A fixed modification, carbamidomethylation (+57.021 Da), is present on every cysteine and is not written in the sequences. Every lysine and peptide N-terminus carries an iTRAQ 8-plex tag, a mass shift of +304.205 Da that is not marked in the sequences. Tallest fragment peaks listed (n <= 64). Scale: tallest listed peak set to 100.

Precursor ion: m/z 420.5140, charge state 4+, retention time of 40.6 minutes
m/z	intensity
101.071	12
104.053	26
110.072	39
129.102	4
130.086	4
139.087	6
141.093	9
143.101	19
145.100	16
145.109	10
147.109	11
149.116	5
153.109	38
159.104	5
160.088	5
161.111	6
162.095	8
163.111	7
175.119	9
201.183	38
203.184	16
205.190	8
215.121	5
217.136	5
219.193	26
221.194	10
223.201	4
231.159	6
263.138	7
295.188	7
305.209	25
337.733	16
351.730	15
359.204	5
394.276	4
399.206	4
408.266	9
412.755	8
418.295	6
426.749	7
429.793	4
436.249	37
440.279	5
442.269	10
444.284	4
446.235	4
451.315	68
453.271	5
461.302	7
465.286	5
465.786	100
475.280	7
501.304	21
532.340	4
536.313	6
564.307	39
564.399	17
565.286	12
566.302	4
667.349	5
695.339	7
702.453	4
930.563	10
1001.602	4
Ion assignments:
y1+ 451.315
b1++ 231.159
b2++ 295.188
b3+ 702.453
b3++ 351.730
b5+ 930.563
b5++ 465.786
b6+ 1001.602
b6++ 501.304
Q immonium 101.071
intact tag 305.209
Match: RQIIDAINK
P(correct): 95%
Mods: only the fixed ones; Elemental formula: C60[13C]14H131N21[15N]2O20; Mass error: -4.9 ppm; Bonds covered: 6 of 8; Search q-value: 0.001; Source protein: Collagen alpha-3(VI) chain (COL6A3, P12111); Organism: Homo sapiens; Precursor neutral mass: 1678.027 Da

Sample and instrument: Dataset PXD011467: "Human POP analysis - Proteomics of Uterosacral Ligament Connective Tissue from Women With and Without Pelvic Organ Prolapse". Sample source (organism): Homo sapiens. Experimental condition: material: uterosacral ligament connective tissue. Digestion protease: trypsin. Acquisition instrument: Q Exactive.